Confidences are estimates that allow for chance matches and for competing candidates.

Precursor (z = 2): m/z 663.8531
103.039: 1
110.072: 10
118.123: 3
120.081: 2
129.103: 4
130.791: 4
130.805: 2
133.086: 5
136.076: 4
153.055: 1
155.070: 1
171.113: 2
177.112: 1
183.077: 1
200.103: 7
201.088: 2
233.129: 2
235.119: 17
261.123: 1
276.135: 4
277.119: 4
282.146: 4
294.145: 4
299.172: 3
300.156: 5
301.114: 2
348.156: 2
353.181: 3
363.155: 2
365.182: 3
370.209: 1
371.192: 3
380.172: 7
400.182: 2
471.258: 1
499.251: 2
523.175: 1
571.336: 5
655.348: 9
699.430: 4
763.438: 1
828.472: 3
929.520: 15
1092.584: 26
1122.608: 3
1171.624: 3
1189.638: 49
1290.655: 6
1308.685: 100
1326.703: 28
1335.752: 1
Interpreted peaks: y4 at 571.336 | y5 at 699.430 | y6 at 828.472 | y7 at 929.520 | y8 at 1092.584 | y9 at 1189.638 | b2 at 235.119 | b9 at 1122.608 | y9-H2O at 1171.624 | b3-H2O at 380.172 | parent at 1326.703 | internal PY-CO at 233.129 | internal PY at 261.123 | H immonium at 110.072 | Y immonium at 136.076
Possible identities:
#1 HPYTEKPRLW (99%)
Mods: none; Calculated mass: 1325.6881 Da; Backbone bonds with an ion: 7 of 9; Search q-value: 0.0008; Protein: Kelch domain-containing protein 2 (KLHDC2, Q9Y2U9); Protein positions: 312-321; Precursor neutral mass: 1325.692 Da; Residues whose order the peaks leave open: P7-L9

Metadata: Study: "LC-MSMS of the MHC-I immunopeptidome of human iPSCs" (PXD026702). The analysed material came from Homo sapiens. The sample: strain: Fibro-iPSC; material: cells; treatment: interferon gamma; dose: 40 ng/mL; time: 72 hours; extract: MHC class I immunoprecipitation (W6/32). Measurement was carried out with no protease digestion. The experiment used Q Exactive HF as its mass spectrometer.